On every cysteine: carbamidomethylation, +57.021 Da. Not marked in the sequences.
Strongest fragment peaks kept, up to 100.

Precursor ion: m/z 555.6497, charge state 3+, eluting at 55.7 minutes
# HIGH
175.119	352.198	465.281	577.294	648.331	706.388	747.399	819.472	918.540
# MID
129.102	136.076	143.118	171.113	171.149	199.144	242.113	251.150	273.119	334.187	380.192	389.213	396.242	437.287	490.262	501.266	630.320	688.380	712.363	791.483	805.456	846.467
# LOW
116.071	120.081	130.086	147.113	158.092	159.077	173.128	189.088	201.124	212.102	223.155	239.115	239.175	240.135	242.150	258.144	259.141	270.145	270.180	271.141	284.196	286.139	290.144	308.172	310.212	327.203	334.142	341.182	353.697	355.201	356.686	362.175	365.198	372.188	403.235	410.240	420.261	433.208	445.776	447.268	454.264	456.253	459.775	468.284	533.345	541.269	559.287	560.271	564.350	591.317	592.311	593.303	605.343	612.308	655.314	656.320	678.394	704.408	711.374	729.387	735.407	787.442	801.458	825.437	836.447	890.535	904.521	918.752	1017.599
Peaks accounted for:
143.118: GI-CO internal
158.092: y1-NH3+
159.077: AS internal
171.113: GI internal
171.149: VV-CO internal
173.128: TV-CO internal
175.119: y1+
189.088: ST internal
199.144: VV internal
201.124: TV internal
223.155: HI-CO internal
239.115: TH internal
240.135: SGI-H2O internal
242.113: PSG internal
251.150: HI internal
258.144: SGI internal
270.180: GIV internal
273.119: y2-NH3+
290.144: y2+
334.187: b3-H2O+
352.198: b3+
353.697: b7++
365.198: y7-H2O++
372.188: y3-NH3+
389.213: y3+
410.240: b8++
437.287: a4+
447.268: b4-H2O+
454.264: PSGIV internal
459.775: b9++
465.281: b4+
490.262: y4+
559.287: y5-H2O+
560.271: y5-NH3+
577.294: y5+
630.320: y6-H2O+
648.331: y6+
678.394: a7+
688.380: b7-H2O+
706.388: b7+
729.387: y7-H2O+
747.399: y7+
801.458: b8-H2O+
819.472: b8+
846.467: y8+
918.540: b9+
1017.599: b10+
Proposed peptides: {"LTHIPSGIVVASTVDR": "99%"}
Modified residues: none
Molecular formula: C73H125N21O23
Calculated mass: 1663.9257 Da
Bonds covered: 11 of 15
Species: Streptococcus mutans
Measured neutral mass: 1663.927 Da
Stretches of unproven order: L1-H3, P5-G7

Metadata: This sample is of Streptococcus mutans serotype C origin. Sample details: material: cytoplasmic membrane; medium: Terleckyj defined medium; genotype: srtA deletion. The digest was prepared with trypsin. The instrument in this experiment was Q Exactive HF.